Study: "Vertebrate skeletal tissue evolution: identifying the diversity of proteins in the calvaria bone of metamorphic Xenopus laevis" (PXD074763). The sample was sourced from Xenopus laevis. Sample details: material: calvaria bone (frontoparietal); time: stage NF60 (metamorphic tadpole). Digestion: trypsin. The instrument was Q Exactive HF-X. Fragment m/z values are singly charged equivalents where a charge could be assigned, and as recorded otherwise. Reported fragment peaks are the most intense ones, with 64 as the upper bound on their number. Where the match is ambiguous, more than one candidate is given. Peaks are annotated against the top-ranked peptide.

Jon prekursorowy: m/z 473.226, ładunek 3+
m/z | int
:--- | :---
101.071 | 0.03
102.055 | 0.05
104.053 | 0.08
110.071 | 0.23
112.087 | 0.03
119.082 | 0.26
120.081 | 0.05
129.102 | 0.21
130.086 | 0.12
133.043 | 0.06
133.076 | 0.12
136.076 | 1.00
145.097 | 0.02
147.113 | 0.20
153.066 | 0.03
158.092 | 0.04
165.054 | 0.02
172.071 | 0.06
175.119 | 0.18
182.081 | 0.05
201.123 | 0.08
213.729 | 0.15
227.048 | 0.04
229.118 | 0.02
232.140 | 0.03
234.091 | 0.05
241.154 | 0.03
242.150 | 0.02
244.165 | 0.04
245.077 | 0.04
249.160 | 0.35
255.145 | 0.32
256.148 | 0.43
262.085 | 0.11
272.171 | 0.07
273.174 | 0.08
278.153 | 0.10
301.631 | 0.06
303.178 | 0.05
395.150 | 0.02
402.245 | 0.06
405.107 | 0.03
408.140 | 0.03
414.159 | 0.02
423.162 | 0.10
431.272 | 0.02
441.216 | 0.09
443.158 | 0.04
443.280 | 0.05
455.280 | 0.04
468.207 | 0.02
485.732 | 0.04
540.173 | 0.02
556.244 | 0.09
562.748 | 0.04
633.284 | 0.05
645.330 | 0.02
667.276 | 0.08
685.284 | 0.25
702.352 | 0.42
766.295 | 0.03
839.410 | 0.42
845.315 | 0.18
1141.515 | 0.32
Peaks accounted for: 102.055 Imm-E, 104.053 Imm-M, 110.071 Imm-H, 112.087 Imm-R-17, 136.076 Imm-Y, 158.092 y1-17, 172.071 internal GN, 175.119 y1, 201.123 internal EV-28, 229.118 internal EV, 232.140 y2, 249.160 a2, 303.178 y3, 402.245 y4, 485.732 y9^2+, 562.748 y11-17^2+, 645.330 y6, 702.352 y7, 839.410 y8, 1141.515 y11
Peptide candidates: {"YIGNMHGNEVAGR": "99%"}
Modified residues: none
Formula: C59H92N20O19S
Backbone bonds with an ion: 9 of 12
From protein: Carboxypeptidase Z (cpz.S, A0A1L8HKR1)
Taxon: Xenopus laevis
Observed mass: 1416.656 Da